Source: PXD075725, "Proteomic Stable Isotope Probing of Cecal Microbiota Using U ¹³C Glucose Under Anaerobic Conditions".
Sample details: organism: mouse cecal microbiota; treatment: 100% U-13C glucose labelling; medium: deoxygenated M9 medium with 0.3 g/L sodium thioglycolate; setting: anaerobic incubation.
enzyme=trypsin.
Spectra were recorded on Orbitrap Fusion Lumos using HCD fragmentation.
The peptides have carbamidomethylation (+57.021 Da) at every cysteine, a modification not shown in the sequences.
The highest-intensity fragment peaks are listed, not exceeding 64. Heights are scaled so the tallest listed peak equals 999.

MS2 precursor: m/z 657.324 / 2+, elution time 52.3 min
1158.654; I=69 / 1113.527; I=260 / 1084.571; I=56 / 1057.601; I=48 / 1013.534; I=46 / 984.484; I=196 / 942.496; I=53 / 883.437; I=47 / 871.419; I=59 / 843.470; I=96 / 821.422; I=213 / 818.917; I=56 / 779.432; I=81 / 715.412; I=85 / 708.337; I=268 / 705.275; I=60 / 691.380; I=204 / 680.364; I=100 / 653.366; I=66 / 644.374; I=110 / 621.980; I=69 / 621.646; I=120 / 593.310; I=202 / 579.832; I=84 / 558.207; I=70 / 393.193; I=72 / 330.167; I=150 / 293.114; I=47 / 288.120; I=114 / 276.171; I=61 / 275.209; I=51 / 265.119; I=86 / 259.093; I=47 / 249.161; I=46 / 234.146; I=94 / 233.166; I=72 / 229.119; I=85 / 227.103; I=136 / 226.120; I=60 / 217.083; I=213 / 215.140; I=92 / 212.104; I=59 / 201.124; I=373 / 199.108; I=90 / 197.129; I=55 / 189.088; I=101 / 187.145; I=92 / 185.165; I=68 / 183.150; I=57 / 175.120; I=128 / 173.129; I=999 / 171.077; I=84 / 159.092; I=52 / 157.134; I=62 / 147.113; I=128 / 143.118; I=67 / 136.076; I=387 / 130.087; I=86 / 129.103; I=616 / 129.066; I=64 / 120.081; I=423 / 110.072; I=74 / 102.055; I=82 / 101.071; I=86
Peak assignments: 175.120 -> y1 +R, 393.193 -> y3 +MS, 593.310 -> y5 +SI, 708.337 -> y6 +D, 821.422 -> y7 +L, 984.484 -> y8 +Y, 1113.527 -> y9 +E, 201.124 -> b2 +TV, 330.167 -> b3 +E, 173.129 -> a2, 102.055 -> imm. E, 136.076 -> imm. Y
Candidate peptides:
1. TVEYLDSIMSR 99%
Formula: C56H92N14O20S
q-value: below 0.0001